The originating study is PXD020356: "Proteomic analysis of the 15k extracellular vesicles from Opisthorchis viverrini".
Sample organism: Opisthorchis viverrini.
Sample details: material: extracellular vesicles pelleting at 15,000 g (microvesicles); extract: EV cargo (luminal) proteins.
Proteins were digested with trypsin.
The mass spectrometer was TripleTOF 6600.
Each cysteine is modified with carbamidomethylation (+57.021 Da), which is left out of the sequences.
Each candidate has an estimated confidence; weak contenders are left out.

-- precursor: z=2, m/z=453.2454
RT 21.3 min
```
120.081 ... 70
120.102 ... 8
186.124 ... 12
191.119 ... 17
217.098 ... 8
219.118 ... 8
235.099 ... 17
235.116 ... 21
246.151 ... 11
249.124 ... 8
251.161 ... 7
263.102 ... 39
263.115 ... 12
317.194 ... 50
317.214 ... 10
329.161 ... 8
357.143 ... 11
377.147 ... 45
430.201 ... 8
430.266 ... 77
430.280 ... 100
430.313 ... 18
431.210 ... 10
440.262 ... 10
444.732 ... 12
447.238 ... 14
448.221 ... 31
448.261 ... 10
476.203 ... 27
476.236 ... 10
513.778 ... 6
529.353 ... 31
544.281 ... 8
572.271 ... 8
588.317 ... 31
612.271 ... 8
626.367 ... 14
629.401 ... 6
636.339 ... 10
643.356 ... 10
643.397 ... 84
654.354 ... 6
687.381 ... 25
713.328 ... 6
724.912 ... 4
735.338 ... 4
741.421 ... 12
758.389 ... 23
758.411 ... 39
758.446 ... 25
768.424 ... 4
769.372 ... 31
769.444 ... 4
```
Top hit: FDNVLAAR 99%
Chemical formula: C40H64N12O12 | Theoretical neutral mass: 904.4767 Da | Precursor mass error: -0.5 ppm | Matched intensity: 46% | Bonds covered: 6 of 7 | Neutral mass: 904.476 Da | Order taken from the database: A7-R8
Annotated peaks:
246.15  y2
317.19  y3
430.28  y4
529.35  y5
643.40  y6
758.41  y7
263.10  b2
377.15  b3
626.37  y6-NH3
572.27  b5-NH3
444.73  precursor-NH3(2+)
120.08  imm. F